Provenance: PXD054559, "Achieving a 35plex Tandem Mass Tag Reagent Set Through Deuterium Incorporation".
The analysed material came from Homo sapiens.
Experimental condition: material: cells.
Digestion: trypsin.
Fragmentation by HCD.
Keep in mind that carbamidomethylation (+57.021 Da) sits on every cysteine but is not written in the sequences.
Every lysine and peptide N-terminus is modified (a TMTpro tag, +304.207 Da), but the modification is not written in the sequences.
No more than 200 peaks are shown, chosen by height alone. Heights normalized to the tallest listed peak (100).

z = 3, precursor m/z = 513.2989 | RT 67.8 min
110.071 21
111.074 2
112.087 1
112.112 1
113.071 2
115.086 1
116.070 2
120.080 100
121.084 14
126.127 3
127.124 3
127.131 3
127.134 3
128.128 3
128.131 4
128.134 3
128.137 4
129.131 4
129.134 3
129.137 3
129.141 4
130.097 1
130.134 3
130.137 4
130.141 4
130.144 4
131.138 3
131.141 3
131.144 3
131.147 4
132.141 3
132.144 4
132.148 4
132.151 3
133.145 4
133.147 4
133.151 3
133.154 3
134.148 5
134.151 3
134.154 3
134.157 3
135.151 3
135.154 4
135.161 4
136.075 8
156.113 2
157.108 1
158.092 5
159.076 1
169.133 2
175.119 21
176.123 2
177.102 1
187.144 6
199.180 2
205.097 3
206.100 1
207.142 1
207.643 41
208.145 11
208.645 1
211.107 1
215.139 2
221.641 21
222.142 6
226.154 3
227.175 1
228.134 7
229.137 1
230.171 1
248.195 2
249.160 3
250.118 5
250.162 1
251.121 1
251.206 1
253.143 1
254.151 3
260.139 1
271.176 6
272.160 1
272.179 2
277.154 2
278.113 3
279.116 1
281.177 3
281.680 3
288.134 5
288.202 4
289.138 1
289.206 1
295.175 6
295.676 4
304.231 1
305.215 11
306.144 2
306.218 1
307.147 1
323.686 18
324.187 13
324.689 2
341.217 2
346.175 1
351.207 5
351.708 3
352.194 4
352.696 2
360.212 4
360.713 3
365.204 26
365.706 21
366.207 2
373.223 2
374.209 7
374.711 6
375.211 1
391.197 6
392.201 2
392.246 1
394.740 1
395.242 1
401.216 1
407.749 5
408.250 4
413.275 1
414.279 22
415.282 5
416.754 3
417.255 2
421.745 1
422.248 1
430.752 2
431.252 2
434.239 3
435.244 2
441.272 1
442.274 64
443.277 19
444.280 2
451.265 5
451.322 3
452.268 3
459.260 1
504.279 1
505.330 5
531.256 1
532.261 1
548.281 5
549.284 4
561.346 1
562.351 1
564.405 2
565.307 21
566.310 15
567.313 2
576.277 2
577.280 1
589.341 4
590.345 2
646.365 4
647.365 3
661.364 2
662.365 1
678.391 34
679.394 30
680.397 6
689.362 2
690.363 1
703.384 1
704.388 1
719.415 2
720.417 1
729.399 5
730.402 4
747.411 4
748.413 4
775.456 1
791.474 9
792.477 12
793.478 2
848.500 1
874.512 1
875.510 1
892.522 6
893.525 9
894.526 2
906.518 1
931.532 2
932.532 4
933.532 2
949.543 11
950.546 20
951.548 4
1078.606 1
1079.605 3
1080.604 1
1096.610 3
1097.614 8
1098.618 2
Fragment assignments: y1 175.119; y2 288.202; y3 451.265; y4 565.307; y5 678.391; y6 791.474; y7 892.522; y8 949.543; y9 1096.610; y9+++ 366.207; b1 442.274; b1++ 221.641; b2 589.341; b2++ 295.175; b3 646.365; b3++ 323.686; b4 747.411; b4++ 374.209; b5++ 430.752; y1-H2O 157.108; y1-NH3 158.092; y2-NH3 271.176; y3-NH3 434.239; y4-NH3 548.281; y5-NH3 661.364; y7-H2O 874.512; y8-H2O 931.532; y8-NH3 932.532; y9-H2O 1078.606; b4-H2O 729.399; b4-H2O++ 365.204; b5-H2O++ 421.745; a1 414.279; a2 561.346; a4 719.415; GT internal 159.076; FG-CO internal 177.102; TI-CO internal 187.144; IL-CO internal 199.180; FG internal 205.097; TI internal 215.139; IL internal 227.175; LN internal 228.134; YL-CO internal 249.160; NY-CO internal 250.118; GTI-H2O internal 254.151; GTI internal 272.160; YL internal 277.154; NY internal 278.113; FGT-H2O internal 288.134; FGT internal 306.144; ILN internal 341.217; LNY internal 391.197; ILNY internal 504.279; immonium H 110.071; immonium R-NH3 112.087; immonium F 120.080; immonium Y 136.075; tag ion 305.215; reporter 126.127; reporter 127.124; reporter 127.131; reporter 127.134; reporter 128.128; reporter 128.131; reporter 128.134; reporter 128.137; reporter 129.131; reporter 129.134; reporter 129.137; reporter 129.141; reporter 130.134; reporter 130.137; reporter 130.141; reporter 130.144; reporter 131.138; reporter 131.141; reporter 131.144; reporter 131.147; reporter 132.141; reporter 132.144; reporter 132.148; reporter 132.151; reporter 133.145; reporter 133.147; reporter 133.151; reporter 133.154; reporter 134.148; reporter 134.151; reporter 134.154; reporter 134.157; reporter 135.151; reporter 135.154; reporter 135.161; immonium H iso1 111.074; immonium F iso1 121.084; y1 iso1 176.123; FG internal iso1 206.100; b1++ iso1 222.142; LN internal iso1 229.137; YL-CO internal iso1 250.162; NY-CO internal iso1 251.121; y2-NH3 iso1 272.179; NY internal iso1 279.116; FGT-H2O internal iso1 289.138; y2 iso1 289.206; b2++ iso1 295.676; tag ion iso1 306.218; FGT internal iso1 307.147; b3++ iso1 324.187; b3++ iso2 324.689; b4-H2O++ iso1 365.706; b4++ iso1 374.711; b4++ iso2 375.211; LNY internal iso1 392.201; a1 iso1 415.282; b5-H2O++ iso1 422.248; b5++ iso1 431.252; y3-NH3 iso1 435.244; b1 iso1 443.277; b1 iso2 444.280; y3 iso1 452.268; y4-NH3 iso1 549.284; a2 iso1 562.351; y4 iso1 566.310; y4 iso2 567.313; b2 iso1 590.345; b3 iso1 647.365; y5-NH3 iso1 662.365; y5 iso1 679.394; y5 iso2 680.397; a4 iso1 720.417; b4-H2O iso1 730.402; y7-H2O iso1 875.510; y8-NH3 iso1 933.532
Sequences that fit:
1) HFGTILNYLR (near certain)
Modifications: only the fixed ones
Error: +0.7 ppm
Matched intensity: 80%
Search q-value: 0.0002